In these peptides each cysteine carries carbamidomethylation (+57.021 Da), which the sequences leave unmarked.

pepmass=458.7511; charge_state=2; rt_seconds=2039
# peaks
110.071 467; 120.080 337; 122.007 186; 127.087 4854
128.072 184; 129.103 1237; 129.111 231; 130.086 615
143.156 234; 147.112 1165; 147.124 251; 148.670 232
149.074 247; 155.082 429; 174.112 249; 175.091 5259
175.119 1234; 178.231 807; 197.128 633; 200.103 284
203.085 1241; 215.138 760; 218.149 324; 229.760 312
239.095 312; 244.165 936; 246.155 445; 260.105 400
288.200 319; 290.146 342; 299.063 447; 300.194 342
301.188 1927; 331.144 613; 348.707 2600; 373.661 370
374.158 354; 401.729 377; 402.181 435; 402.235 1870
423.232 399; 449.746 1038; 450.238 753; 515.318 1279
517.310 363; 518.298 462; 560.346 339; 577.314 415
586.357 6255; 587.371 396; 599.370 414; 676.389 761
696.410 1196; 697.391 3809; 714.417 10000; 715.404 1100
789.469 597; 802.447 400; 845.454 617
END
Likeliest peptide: AMQALTGPK (99%)
Bond coverage: 8 of 8; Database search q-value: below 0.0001; Observed mass: 915.488 Da
Peak assignments: 714.417 = y7, 586.357 = y6, 175.091 = a2, 127.087 = internal-GP-CO, 697.391 = y7-NH3, 348.707 = y7-H2O(2+), 301.188 = y3, 402.235 = y4, 515.318 = y5, 203.085 = b2, 129.103 = y1-H2O, 696.410 = y7-H2O, 147.112 = y1, 449.746 = prec-H2O(2+), 244.165 = y2, 215.138 = internal-LT, 450.238 = prec-NH3(2+), 197.128 = internal-LT-H2O, 845.454 = y8, 130.086 = y1-NH3, 331.144 = b3, 402.181 = b4, 155.082 = internal-GP, 260.105 = internal-MQ, 423.232 = y8(2+), 200.103 = internal-QA

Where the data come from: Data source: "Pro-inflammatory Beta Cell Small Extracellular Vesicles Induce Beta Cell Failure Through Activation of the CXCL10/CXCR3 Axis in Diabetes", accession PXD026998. The origin of the sample is Mus musculus. Pelleted small EVs lysed in 2% SDS, BCA quantified, trypsin digested overnight; nanoLC-MS/MS on Orbitrap Fusion Lumos in data-dependent mode; MaxQuant/Andromeda search against mouse SwissProt, label-free with match between runs. Sample conditions: strain: MIN6; material: small extracellular vesicles from beta cells. Enzymatic digestion was performed using trypsin. Acquired on Orbitrap Fusion Lumos with HCD.